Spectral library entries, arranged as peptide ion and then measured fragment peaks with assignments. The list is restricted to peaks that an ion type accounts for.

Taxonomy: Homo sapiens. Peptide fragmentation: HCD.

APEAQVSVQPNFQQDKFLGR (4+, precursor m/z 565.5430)
1) 120.081, 28 = imm. F
2) 175.119, 19 = y1
3) 212.102, 41 = int PN
4) 227.102, 16 = int PE
5) 228.133, 18 = int QV
6) 232.140, 42 = y2
7) 298.138, 32 = b3
8) 345.224, 15 = y3
9) 426.198, 28 = int PEAQ
10) 450.569, 19 = y11^3
11) 492.291, 30 = y4
12) 497.231, 42 = b5
13) 569.799, 18 = y9^2
14) 570.304, 18 = y9^2 isotope
15) 596.305, 32 = b6
16) 620.388, 26 = y5
17) 626.826, 22 = y10^2
18) 665.325, 41 = b7-H2O
19) 666.835, 15 = y11-NH3^2
20) 675.351, 100 = y11^2
21) 683.331, 16 = b7
22) 730.368, 17 = y12-H2O^2
23) 730.869, 42 = y12-NH3^2
24) 735.411, 14 = y6
25) 863.469, 22 = y7
26) 991.524, 15 = y8
27) 1138.597, 22 = y9
Probability: 99%